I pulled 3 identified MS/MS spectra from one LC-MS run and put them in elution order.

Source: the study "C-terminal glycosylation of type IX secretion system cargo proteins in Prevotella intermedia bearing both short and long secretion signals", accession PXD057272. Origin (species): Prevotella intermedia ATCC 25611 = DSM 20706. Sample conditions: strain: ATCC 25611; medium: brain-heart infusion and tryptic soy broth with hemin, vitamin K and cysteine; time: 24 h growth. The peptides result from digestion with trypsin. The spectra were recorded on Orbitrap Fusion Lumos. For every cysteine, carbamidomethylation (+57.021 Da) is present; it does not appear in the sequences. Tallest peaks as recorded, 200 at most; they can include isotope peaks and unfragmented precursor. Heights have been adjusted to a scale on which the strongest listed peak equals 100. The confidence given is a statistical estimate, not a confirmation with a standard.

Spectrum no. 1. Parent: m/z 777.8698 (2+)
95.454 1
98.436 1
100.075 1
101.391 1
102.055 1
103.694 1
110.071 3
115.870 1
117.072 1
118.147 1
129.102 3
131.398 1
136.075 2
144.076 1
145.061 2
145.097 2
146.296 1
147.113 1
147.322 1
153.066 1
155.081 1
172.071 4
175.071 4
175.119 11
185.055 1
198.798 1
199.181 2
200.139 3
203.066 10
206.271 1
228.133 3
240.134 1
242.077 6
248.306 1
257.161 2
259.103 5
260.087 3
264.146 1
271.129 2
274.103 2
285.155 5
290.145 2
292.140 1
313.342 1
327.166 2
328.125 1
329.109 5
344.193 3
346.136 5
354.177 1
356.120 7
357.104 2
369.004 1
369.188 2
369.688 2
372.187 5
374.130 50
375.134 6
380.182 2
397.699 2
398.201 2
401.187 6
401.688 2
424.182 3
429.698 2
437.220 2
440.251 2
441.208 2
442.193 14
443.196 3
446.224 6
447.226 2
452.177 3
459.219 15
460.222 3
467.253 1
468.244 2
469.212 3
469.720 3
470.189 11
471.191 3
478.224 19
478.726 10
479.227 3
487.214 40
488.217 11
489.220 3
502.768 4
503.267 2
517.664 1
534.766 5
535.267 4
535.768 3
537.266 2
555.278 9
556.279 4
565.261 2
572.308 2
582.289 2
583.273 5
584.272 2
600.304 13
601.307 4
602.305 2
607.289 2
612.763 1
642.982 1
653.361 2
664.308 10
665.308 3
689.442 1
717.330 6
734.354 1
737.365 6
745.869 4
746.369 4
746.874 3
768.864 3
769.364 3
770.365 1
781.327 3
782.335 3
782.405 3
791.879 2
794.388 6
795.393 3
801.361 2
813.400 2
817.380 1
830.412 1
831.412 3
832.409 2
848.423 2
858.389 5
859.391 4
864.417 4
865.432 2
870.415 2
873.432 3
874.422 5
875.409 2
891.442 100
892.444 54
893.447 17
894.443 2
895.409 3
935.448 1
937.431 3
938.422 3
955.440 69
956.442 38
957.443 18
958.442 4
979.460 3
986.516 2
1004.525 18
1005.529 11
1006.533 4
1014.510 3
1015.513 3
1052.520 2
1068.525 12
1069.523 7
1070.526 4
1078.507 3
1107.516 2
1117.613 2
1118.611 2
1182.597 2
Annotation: y1 +R 175.119; y2 +D 290.145; y5 +GM[Oxidation]L 607.289; y6 +G 664.308; y7 +H 801.361; y7++ 401.187; y8 +G 858.389; y8++ 429.698; y9 +P 955.440; y9++ 478.224; y10 +L 1068.525; y10++ 534.766; b2 +DS 203.066; b3 +G 260.087; b4 +N 374.130; b5 +I 487.214; b6 +L 600.304; b9++ +PGH 446.224; y7-CH4SO 737.365; y7-CH4SO++ 369.188; y8-CH4SO 794.388; y8-CH4SO++ 397.699; y9-CH4SO 891.442; y9-H2O 937.431; y9-NH3 938.422; y10-CH4SO 1004.525; y10-CH4SO++ 502.768; y11-CH4SO 1117.613; b2-H2O 185.055; b3-H2O 242.077; b4-H2O 356.120; b4-NH3 357.104; b5-NH3 470.189; b6-H2O 582.289; b6-NH3 583.273; a2 175.071; a4 346.136; a5 459.219; a6 572.308; p-CH4SO++ 745.869; p-H2O++ 768.864; int(GN-CO) 144.076; int(SG) 145.061; int(PG) 155.081; int(GN) 172.071; int(NI-CO) 200.139; int(NI) 228.133; int(SGN) 259.103; int(GNI) 285.155; int(PGH) 292.140; int(SGNI) 372.187; imm(H) 110.071; y7-CH4SO++ isotope 369.688; b4 isotope 375.134; y7++ isotope 401.688; a5 isotope 460.222; b5-NH3 isotope 471.191; y9++ isotope 478.726; y9++ 2nd isotope 479.227; b5 isotope 488.217; b5 2nd isotope 489.220; y10-CH4SO++ isotope 503.267; y10++ isotope 535.267; y10++ 2nd isotope 535.768; b6-NH3 isotope 584.272; b6 isotope 601.307; b6 2nd isotope 602.305; y6 isotope 665.308; p-CH4SO++ isotope 746.369; p-CH4SO++ 2nd isotope 746.874; p-H2O++ isotope 769.364; y8-CH4SO isotope 795.393; y8 isotope 859.391; y9-CH4SO isotope 892.444; y9-CH4SO 2nd isotope 893.447; y9 isotope 956.442; y9 2nd isotope 957.443; y9 3rd isotope 958.442; y10-CH4SO isotope 1005.529; y10-CH4SO 2nd isotope 1006.533; y10 isotope 1069.523; y10 2nd isotope 1070.526; y11-CH4SO isotope 1118.611
Putative peptide: DSGNILPGHGGM[Oxidation]LDR [high]
Precursor error: -0.4 ppm | Observed mass: 1553.725 Da

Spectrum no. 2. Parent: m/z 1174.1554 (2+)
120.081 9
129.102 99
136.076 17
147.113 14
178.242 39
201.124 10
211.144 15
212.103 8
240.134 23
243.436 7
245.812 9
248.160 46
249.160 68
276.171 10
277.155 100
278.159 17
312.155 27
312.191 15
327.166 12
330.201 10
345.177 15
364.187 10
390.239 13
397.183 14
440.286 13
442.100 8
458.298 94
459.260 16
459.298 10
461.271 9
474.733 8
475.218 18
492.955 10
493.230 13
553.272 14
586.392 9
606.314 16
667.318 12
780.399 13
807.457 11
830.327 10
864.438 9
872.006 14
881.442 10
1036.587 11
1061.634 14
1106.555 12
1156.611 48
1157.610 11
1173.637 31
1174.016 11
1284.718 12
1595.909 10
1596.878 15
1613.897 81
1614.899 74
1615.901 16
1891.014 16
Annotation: y1 +K 147.113; y2 +T 248.160; y4 +PI 458.298; y5 +K 586.392; y9 1061.634; y15 1613.897; y15++ 807.457; b2 +IY 277.155; b3 +I 390.239; b5 +SE 606.314; y1-H2O 129.102; y4-H2O 440.286; y15-NH3 1596.878; b4-H2O 459.260; a2 249.160; int(IS) 201.124; int(PI) 211.144; int(FK) 276.171; int(PIT) 312.191; int(SEK-H2O) 327.166; int(SEK) 345.177; int(YIS) 364.187; int(PGNQ) 397.183; int(YISE) 493.230; int(PGNQGV) 553.272; imm(F) 120.081; imm(Y) 136.076; b2 isotope 278.159; y4 isotope 459.298; y15 isotope 1614.899; y15 2nd isotope 1615.901
Putative peptide: IYISEKPGNQGVNLTFKPITK [fairly high]
Precursor error: +0.6 ppm | Observed mass: 2346.296 Da

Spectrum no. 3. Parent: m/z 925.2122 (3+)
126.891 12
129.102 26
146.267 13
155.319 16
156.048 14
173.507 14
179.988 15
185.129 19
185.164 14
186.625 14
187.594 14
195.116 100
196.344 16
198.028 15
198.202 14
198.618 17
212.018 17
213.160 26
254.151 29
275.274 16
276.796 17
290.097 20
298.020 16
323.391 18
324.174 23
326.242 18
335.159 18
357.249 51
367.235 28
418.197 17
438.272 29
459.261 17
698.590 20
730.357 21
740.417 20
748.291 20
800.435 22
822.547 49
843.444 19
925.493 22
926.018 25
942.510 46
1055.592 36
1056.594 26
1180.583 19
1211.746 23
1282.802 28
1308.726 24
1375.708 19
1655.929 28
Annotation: y3 +PIK 357.249; y8 822.547; b2 +VI 213.160; b3 +I 326.242; b9 800.435; b11 +AA 942.510; b12 +L 1055.592; b15 +PGV 1308.726; y1-H2O 129.102; a2 185.164; int(PGV) 254.151; int(LPGV) 367.235; int(PGVIA) 438.272; b12 isotope 1056.594
Putative peptide: VIIAGAGM[Oxidation]AAALPGVIAASTSLPVIGVPIK [fairly high]
Precursor error: -1.4 ppm | Observed mass: 2772.615 Da